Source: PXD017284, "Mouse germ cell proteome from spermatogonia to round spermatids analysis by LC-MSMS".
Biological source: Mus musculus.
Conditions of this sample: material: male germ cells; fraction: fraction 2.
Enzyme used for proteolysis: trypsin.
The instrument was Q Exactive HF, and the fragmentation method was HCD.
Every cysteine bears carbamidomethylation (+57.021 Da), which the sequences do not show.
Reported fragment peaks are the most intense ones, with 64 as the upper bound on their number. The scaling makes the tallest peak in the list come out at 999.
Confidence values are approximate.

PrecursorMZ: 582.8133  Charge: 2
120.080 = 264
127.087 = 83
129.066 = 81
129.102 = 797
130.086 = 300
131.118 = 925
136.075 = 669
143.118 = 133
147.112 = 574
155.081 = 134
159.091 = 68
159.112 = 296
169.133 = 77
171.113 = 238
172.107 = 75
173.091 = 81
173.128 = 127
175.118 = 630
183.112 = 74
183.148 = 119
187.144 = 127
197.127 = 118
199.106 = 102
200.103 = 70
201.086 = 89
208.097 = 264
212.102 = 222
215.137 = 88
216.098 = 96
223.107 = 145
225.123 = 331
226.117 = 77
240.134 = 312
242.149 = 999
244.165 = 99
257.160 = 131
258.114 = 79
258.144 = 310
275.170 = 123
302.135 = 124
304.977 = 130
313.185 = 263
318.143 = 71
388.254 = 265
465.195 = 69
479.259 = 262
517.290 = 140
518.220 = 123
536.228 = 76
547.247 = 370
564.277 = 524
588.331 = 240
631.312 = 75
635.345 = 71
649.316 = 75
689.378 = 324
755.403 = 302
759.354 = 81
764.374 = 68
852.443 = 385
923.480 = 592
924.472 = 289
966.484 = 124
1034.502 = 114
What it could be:
* IQAYTAELQK, almost certain
Mods: none | Molecular formula: C52H85N13O17 | Error: -5.7 ppm | Bonds covered: 8 of 9 | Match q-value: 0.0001 | Source protein: Rhotekin-2 (Rtkn2, Q14B46) | Location: 58-67 | Neutral mass: 1163.612 Da | Order not fixed by the main ion series: I1-Q2
Labelled peaks: 147.11 -> y1, 275.17 -> y2, 388.25 -> y3, 517.29 -> y4, 588.33 -> y5, 689.38 -> y6, 852.44 -> y7, 923.48 -> y8, 242.15 -> b2, 313.19 -> b3, 129.10 -> y1-H2O, 130.09 -> y1-NH3, 257.16 -> y2-H2O, 258.14 -> y2-NH3, 1034.50 -> y9-NH3, 225.12 -> b2-NH3, 302.14 -> internal TAE, 465.20 -> internal YTAE, 136.08 -> immonium Y